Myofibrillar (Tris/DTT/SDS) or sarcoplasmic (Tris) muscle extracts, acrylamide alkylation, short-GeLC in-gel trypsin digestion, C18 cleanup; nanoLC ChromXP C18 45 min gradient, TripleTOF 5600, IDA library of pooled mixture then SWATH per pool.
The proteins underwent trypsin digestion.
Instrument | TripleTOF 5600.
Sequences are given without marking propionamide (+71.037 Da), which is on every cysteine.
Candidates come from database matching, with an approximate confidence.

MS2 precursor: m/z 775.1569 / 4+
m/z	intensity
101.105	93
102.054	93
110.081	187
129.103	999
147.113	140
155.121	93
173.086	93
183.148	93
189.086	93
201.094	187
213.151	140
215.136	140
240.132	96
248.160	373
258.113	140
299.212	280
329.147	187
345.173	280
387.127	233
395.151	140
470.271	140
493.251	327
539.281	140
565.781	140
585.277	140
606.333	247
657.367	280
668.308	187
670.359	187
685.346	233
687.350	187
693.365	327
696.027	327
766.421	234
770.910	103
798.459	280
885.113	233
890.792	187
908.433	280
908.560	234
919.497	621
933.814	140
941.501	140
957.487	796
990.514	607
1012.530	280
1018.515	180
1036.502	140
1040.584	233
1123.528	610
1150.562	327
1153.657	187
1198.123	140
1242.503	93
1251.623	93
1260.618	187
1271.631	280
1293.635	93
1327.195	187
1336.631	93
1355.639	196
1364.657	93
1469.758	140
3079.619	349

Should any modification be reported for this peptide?
Modifications to report: none.

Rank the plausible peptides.
KVAEQELVDASERVGLLHSQNTSLMNTK
How sure: 99%

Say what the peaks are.
y1: 147.11
y2: 248.16
y4: 493.25
y5: 606.33
y6: 693.37
y8: 908.43
y9: 1036.50
y10: 1123.53
y11: 1260.62
y12++: 687.35
y19+++: 696.03
y23++: 1271.63
y24+++: 890.79
y25+++: 933.81
y26+++: 957.49
y27+++: 990.51
b3: 299.21
b6: 685.35
b9: 1012.53
b17++: 919.50
y1-H2O: 129.10
y3-NH3: 345.17
y9-H2O: 1018.52
y13-NH3: 1469.76
y22-H2O++: 1198.12
b5-NH3: 539.28
parent-NH3++++: 770.91
int TS: 189.09
int AEQ: 329.15
immonium E: 102.05

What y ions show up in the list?
y1, y2, y4, y5, y6, y8, y9, y10, y11, y12, y19, y23, y24, y25, y26 and y27.

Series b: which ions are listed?
b3, b6, b9 and b17.

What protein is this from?
Myosin-7B (LOC127361202, A0A8P4GME8), residues 1706 to 1733 (shared; other genes: 16).

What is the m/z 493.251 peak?
You are looking at y4 at m/z 493.251, which corresponds to the last 4 residues (MNTK), charge 1+.